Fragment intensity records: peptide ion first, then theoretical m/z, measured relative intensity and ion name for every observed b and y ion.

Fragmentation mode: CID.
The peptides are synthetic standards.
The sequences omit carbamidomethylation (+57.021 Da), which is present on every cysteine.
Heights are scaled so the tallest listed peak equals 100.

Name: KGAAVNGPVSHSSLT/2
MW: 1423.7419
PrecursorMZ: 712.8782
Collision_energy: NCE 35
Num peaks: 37
233.150 1 y2
257.161 2 b3
320.182 1 y3
328.198 2 b4
348.195 1 b8^2
407.214 2 y4
414.217 1 y8^2
427.266 8 b5
441.246 1 b10^2
499.749 1 y10^2
509.775 14 b11^2
541.309 4 b6
544.273 15 y5
549.283 1 y11^2
553.291 23 b12^2
584.801 2 y12^2
596.807 35 b13^2
598.331 5 b7
620.320 2 y13^2
631.305 15 y6
648.831 3 y14^2
653.349 100 b14^2
695.383 28 b8
730.373 2 y7
794.452 19 b9
827.426 4 y8
881.484 13 b10
884.447 8 y9
998.490 11 y10
1018.543 11 b11
1097.559 3 y11
1105.575 2 b12
1168.596 3 y12
1192.607 1 b13
1239.633 1 y13
1296.654 5 y14
1305.691 1 b14

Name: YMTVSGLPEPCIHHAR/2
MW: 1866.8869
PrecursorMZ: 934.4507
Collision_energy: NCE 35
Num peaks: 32
295.111 1 b2
383.215 2 y3
396.159 1 b3
495.227 1 b4
520.274 6 y4
558.772 5 y9^2
582.259 1 b5
615.314 2 y10^2
633.358 1 y5
639.281 1 b6
643.825 1 y11^2
687.341 2 y12^2
736.875 1 y13^2
752.365 5 b7
787.399 6 y14^2
793.389 1 y6
847.395 1 b15^2
849.417 1 b8
852.919 2 y15^2
890.441 30 y7
978.460 2 b9
1019.484 3 y8
1075.513 1 b10
1116.537 100 y9
1229.621 4 y10
1286.642 12 y11
1348.628 3 b12
1373.674 8 y12
1472.743 2 y13
1485.687 5 b13
1622.745 3 b14
1693.782 3 b15

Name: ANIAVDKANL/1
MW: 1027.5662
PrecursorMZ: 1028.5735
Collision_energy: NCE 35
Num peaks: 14
299.171 3 b3
317.182 1 y3
370.208 7 b4
445.277 14 y4
469.277 16 b5
560.304 23 y5
584.304 11 b6
659.372 13 y6
712.399 16 b7
730.409 9 y7
783.436 100 b8
843.493 8 y8
897.479 63 b9
957.536 1 y9

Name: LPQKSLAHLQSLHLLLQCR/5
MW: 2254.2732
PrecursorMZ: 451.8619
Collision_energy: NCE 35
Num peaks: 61
168.078 1 y2^2
175.119 2 y1
211.144 3 b2
232.108 1 y3^2
234.152 1 b4^2
277.668 1 b5^2
288.650 7 y4^2
292.508 1 b8^3
330.203 1 b9^3
334.211 1 b6^2
335.150 25 y2
339.203 3 b3
345.192 7 y5^2
351.539 1 y8^3
369.729 1 b7^2
372.889 6 b10^3
380.550 1 y9^3
401.734 13 y6^2
401.900 13 b11^3
423.236 2 y10^3
438.259 21 b8^2
460.931 8 y11^3
463.208 26 y3
467.298 6 b4
470.263 4 y7^2
485.281 100 b13^3
506.617 2 y12^3
530.296 33 y13^3
567.991 10 y14^3
570.321 12 y9^2
576.292 51 y4
597.002 19 y15^3
598.365 29 b16^3
602.346 7 b11^2
634.351 7 y10^2
639.700 8 y16^3
641.051 3 b17^3
658.888 13 b12^2
667.414 1 b6
682.386 2 y17^3
689.376 15 y5
690.893 10 y11^2
694.394 1 b18^3
727.417 24 b13^2
738.451 1 b7
759.422 1 y12^2
783.959 6 b14^2
794.941 1 y13^2
802.460 3 y6
840.501 2 b15^2
851.483 1 y14^2
875.510 1 b8
894.999 1 y15^2
939.519 1 y7
988.594 1 b9
1023.076 1 y17^2
1052.603 1 y8
1071.602 1 y18^2
1116.652 1 b10
1139.635 1 y9
1316.769 1 b12

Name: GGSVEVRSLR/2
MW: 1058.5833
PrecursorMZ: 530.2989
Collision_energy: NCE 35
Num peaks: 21
175.119 25 y1
202.082 7 b3
288.203 7 y2
301.151 3 b4
315.706 100 y5^2
343.185 2 b7^2
375.235 29 y3
380.227 4 y6^2
429.761 10 y7^2
430.193 5 b5
443.243 2 b9^2
473.277 16 y8^2
501.788 4 y9^2
531.336 1 y4
630.405 9 y5
685.363 14 b7
759.447 5 y6
772.395 12 b8
858.516 8 y7
885.479 51 b9
945.548 1 y8

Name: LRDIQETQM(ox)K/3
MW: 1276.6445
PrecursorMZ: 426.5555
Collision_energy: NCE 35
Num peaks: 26
147.113 3 y1
193.113 1 b3^2
211.607 1 y3^2
249.655 4 b4^2
262.131 8 y4^2
270.192 2 b2
294.148 8 y2
313.685 100 b5^2
326.652 5 y5^2
378.206 44 b6^2
385.219 8 b3
390.681 14 y6^2
422.207 2 y3
447.223 5 y7^2
492.759 4 b8^2
498.303 28 b4
504.737 1 y8^2
523.254 41 y4
566.277 12 b9^2
582.788 2 y9^2
626.362 14 b5
652.297 71 y5
755.405 4 b6
780.356 2 y6
856.452 1 b7
984.511 1 b8

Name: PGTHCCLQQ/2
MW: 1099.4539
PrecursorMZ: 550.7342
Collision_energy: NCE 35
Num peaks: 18
197.098 1 b4^2
256.129 1 b3
275.135 8 y2
277.113 10 b5^2
357.128 2 b6^2
388.219 3 y3
393.188 13 b4
413.670 5 b7^2
477.700 100 b8^2
502.208 1 y8^2
553.219 1 b5
708.280 12 y5
713.249 7 b6
826.333 38 b7
845.339 1 y6
946.387 1 y7
954.392 68 b8
1003.408 1 y8

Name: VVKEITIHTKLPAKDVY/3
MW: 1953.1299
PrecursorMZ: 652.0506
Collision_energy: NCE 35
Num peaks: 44
199.144 1 b2
281.150 2 y2
285.186 1 b5^2
298.158 1 y5^2
327.239 2 b3
346.684 1 y6^2
392.252 2 b7^2
396.177 1 y3
403.226 1 y7^2
456.282 6 b4
460.782 4 b8^2
467.274 3 y8^2
511.306 8 b9^2
517.798 4 y9^2
524.271 3 y4
569.366 4 b5
575.353 11 b10^2
586.327 100 y10^2
595.309 10 y5
631.895 20 b11^2
642.869 16 y11^2
670.413 5 b6
680.422 3 b12^2
692.361 22 y6
693.393 15 y12^2
715.940 6 b13^2
749.935 10 y13^2
779.988 9 b14^2
783.497 5 b7
805.445 23 y7
814.456 25 y14^2
837.501 11 b15^2
878.504 66 y15^2
887.035 18 b16^2
920.556 4 b8
928.038 3 y16^2
933.540 4 y8
1021.604 1 b9
1034.588 4 y9
1149.699 1 b10
1171.647 1 y10
1262.783 1 b11
1385.779 1 y12
1430.873 1 b13

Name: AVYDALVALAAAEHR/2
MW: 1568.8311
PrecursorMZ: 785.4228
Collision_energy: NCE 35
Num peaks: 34
312.178 15 y2
334.176 1 b3
384.212 1 y7^2
419.730 1 y8^2
441.220 12 y3
449.203 4 b4
469.264 1 y9^2
512.258 24 y4
520.240 8 b5
525.806 4 y10^2
561.325 5 y11^2
583.295 53 y5
618.838 6 y12^2
633.324 26 b6
654.332 83 y6
698.367 1 b14^2
700.370 23 y13^2
732.393 21 b7
749.904 4 y14^2
767.416 57 y7
803.430 20 b8
838.453 100 y8
916.514 21 b9
937.521 60 y9
987.551 18 b10
1050.605 21 y10
1058.588 11 b11
1121.643 5 y11
1129.625 5 b12
1236.670 4 y12
1258.668 1 b13
1395.727 5 b14
1399.733 2 y13
1498.801 1 y14

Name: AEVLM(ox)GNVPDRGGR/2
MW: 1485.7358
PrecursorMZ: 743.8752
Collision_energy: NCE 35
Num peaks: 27
232.140 1 y2
289.162 31 y3
300.155 12 b3
413.239 9 b4
445.263 84 y4
464.241 9 y9^2
560.275 15 b5
560.290 15 y5
594.301 6 y11^2
617.296 5 b6
628.309 10 b12^2
643.835 100 y12^2
657.343 19 y6
708.357 34 y13^2
731.339 16 b7
756.411 6 y7
830.408 33 b8
870.454 2 y8
927.460 8 b9
927.476 8 y9
1042.487 20 b10
1074.511 5 y10
1187.595 1 y11
1198.589 5 b11
1255.610 1 b12
1312.631 5 b13
1415.706 1 y13

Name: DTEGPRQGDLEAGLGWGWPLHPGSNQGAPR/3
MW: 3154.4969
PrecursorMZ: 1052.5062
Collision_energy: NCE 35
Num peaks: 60
343.209 2 y3
365.186 1 y7^2
400.230 1 y4
421.194 1 b8^2
442.223 3 y9^2
478.707 1 b9^2
510.752 5 y10^2
528.289 2 y5
535.249 1 b10^2
567.294 2 y11^2
599.770 1 b11^2
615.821 12 y12^2
635.289 1 b12^2
642.332 3 y6
656.300 3 b6
663.800 2 b13^2
708.860 6 y13^2
729.364 4 y7
737.371 3 y14^2
784.358 4 b7
786.385 9 y8
830.411 4 y15^2
841.380 4 b8
841.892 4 b16^2
858.921 4 y16^2
870.403 7 b17^2
883.438 100 y9
943.974 6 y18^2
956.407 24 b9
963.442 12 b18^2
979.493 11 y19^2
1011.969 6 b19^2
1020.497 27 y10
1044.014 10 y20^2
1069.491 4 b10
1100.556 20 y21^2
1133.581 5 y11
1137.040 46 b21^2
1186.580 3 y23^2
1198.533 11 b11
1230.634 58 y12
1250.609 1 y24^2
1257.594 2 b24^2
1269.571 7 b12
1314.615 3 b25^2
1326.592 5 b13
1328.660 1 y25^2
1377.186 3 y26^2
1405.697 2 y27^2
1416.713 3 y13
1439.676 12 b14
1470.218 1 y28^2
1473.735 9 y14
1491.200 2 b29^2
1496.698 8 b15
1682.777 5 b16
1716.835 2 y16
1739.798 7 b17
1829.919 1 y17
1925.878 13 b18

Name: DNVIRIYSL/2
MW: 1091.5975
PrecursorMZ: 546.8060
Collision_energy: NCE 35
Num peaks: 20
219.134 50 y2
230.077 26 b2
326.195 1 y5^2
329.146 34 b3
356.211 1 b6^2
382.197 21 y3
432.271 5 y7^2
437.743 11 b7^2
442.230 21 b4
481.259 100 b8^2
489.293 9 y8^2
495.281 13 y4
598.331 12 b5
651.382 35 y5
711.415 31 b6
764.466 73 y6
863.535 19 y7
874.478 84 b7
961.510 27 b8
977.578 1 y8

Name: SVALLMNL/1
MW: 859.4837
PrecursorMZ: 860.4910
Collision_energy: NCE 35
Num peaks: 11
246.145 3 y2
258.145 5 b3
371.229 16 b4
377.185 6 y3
484.313 69 b5
490.269 33 y4
603.353 28 y5
615.353 100 b6
674.391 43 y6
729.396 81 b7
773.459 1 y7

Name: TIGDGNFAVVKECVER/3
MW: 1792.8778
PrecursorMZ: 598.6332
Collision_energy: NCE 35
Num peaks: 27
215.139 8 b2
272.160 1 b3
282.134 1 y4^2
304.162 1 y2
387.187 1 b4
403.230 1 y3
410.703 1 y6^2
444.209 1 b5
460.237 1 y7^2
509.771 1 y8^2
545.290 1 y9^2
558.252 1 b6
563.261 1 y4
616.320 1 b12^2
618.824 1 y10^2
675.845 1 y11^2
692.303 1 y5
696.335 1 b13^2
704.356 5 y12^2
705.320 1 b7
761.870 4 y13^2
790.380 100 y14^2
810.390 1 b15^2
820.398 1 y6
974.494 1 b10
1018.535 1 y8
1089.572 1 y9